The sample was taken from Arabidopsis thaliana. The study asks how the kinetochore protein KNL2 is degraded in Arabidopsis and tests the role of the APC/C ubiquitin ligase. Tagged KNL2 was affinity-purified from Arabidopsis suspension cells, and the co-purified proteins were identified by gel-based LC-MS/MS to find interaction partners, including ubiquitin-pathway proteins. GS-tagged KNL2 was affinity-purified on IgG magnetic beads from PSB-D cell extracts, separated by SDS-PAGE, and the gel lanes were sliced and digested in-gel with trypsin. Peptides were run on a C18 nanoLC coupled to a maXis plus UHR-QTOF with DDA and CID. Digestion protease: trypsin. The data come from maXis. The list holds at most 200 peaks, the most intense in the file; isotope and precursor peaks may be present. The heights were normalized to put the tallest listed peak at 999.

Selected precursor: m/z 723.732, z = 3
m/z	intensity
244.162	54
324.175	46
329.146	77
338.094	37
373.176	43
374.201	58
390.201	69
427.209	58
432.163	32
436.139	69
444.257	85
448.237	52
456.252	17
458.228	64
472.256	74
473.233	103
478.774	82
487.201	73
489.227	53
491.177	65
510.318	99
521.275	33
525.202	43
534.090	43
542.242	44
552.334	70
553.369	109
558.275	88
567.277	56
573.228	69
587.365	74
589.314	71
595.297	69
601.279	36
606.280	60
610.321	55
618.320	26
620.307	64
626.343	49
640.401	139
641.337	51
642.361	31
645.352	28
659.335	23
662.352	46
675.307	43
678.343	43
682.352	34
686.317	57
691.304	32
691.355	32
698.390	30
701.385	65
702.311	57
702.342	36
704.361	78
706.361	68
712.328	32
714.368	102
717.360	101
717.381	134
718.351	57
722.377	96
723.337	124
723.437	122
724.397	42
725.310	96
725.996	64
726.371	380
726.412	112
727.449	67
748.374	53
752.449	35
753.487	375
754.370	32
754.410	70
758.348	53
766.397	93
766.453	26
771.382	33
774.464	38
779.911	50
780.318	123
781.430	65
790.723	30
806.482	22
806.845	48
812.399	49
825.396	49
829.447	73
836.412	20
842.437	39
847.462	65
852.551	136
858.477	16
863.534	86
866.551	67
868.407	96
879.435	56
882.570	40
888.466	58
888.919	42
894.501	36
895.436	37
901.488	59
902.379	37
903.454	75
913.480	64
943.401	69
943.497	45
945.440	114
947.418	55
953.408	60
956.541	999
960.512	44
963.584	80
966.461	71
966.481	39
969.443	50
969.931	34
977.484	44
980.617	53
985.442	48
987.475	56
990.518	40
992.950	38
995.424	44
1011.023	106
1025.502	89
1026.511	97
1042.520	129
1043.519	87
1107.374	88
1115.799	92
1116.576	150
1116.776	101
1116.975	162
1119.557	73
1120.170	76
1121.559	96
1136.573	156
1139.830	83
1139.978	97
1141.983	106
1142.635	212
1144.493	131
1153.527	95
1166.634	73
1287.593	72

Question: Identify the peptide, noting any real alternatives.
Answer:
1. SGSLQQIQAEFQVISPLVPK	secure

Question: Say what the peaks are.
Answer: 244.162 (y2) | 553.369 (y5) | 640.401 (y6) | 753.487 (y7) | 852.551 (y8) | 980.617 (y9) | 473.233 (b5) | 714.368 (b7) | 842.437 (b8) | 913.480 (b9) | 1042.520 (b10) | 963.584 (y9-NH3) | 825.396 (b8-NH3) | 1025.502 (b10-NH3) | 1026.511 (b10-NH3 iso1) | 1043.519 (b10 iso1)